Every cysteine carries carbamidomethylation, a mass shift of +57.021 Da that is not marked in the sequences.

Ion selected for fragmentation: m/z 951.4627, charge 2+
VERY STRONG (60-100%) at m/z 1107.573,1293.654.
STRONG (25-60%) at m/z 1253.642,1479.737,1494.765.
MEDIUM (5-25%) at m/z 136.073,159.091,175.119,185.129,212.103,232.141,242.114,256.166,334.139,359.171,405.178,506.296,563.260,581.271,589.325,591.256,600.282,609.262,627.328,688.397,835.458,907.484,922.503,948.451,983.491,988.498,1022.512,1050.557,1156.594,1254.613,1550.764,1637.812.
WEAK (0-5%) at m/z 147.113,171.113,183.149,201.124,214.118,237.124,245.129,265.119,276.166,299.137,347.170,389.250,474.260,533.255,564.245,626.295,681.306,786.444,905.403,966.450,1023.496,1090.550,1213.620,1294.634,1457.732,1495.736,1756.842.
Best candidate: YTSAWWGQSFVAELTR
Posterior probability: 0.99
Elemental formula: C89H124N22O25
Calculated monoisotopic mass: 1900.9108 Da
Precursor error: +0.0 ppm
Cleavages seen: 13 of 15
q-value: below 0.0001
From protein: Trehalose-6-phosphate synthase (SMACR_06043, A0A8S8ZHB7)
Residues: 462-477
Organism: Sordaria macrospora
Observed mass: 1900.911 Da
Interpreted peaks: {"136.07": "Y immonium", "159.09": "W immonium", "171.11": "internal-VA", "175.12": "y_1", "237.12": "a_2", "265.12": "b_2", "276.17": "y_2", "334.14": "b_3-H2O", "389.25": "y_3", "405.18": "b_4-H2O", "581.27": "a_5", "589.33": "y_5", "591.26": "b_5-H2O", "609.26": "b_5", "688.40": "y_6", "835.46": "y_7", "922.50": "y_8", "1050.56": "y_9", "1090.55": "y_10-NH3", "1107.57": "y_10", "1293.65": "y_11", "1479.74": "y_12", "1550.76": "y_13", "1637.81": "y_14"}

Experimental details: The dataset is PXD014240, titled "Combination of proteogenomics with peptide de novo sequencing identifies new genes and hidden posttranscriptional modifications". In terms of species, the sample is from Sordaria macrospora. The sample: strain: R19027 (wild type); genotype: wild type; genome: PRJNA391581; material: mycelium; time: 7 days; medium: BMM liquid medium; method: trypsin digestion, pH 8. Cleavage enzyme: trypsin.